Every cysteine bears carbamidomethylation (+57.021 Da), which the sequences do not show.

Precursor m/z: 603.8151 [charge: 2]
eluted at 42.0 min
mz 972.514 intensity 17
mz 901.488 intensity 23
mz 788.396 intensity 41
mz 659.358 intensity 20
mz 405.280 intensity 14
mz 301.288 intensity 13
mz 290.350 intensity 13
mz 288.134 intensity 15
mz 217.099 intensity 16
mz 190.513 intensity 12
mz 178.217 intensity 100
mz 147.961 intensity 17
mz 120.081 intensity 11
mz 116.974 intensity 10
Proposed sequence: FSALEK[GG]AGGGR
Reliability: 0.90
Modified residues: a diglycine remnant of ubiquitin on K6
Molecular formula: C51H83N17O17
Calculated monoisotopic mass: 1205.6153 Da
Mass error: +0.3 ppm
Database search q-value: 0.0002
Protein match: General transcription factor 3C polypeptide 1 (GTF3C1, Q12789)
Order taken from the database: F1-S2, K6-R11
Assignments:
mz 972.514 intensity 17 "y9"
mz 901.488 intensity 23 "y8"
mz 788.396 intensity 41 "y7"
mz 659.358 intensity 20 "y6"
mz 405.280 intensity 14 "?"
mz 301.288 intensity 13 "?"
mz 290.350 intensity 13 "?"
mz 288.134 intensity 15 "b3-H2O"
mz 217.099 intensity 16 "b2-H2O"
mz 190.513 intensity 12 "?"
mz 178.217 intensity 100 "?"
mz 147.961 intensity 17 "?"
mz 120.081 intensity 11 "imm. F"
mz 116.974 intensity 10 "?"

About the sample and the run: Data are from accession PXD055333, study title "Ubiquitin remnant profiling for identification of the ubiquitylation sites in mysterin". The sample derives from Homo sapiens. Recorded for this sample: strain: HEK293T; material: cells; genotype: mysterin ATPase mutant (K2426A/K2775A) overexpression; extract: K-ε-GG ubiquitin remnant peptide enrichment. Digestion was done with trypsin. Fragmentation by HCD; spectra measured on Orbitrap Fusion Lumos.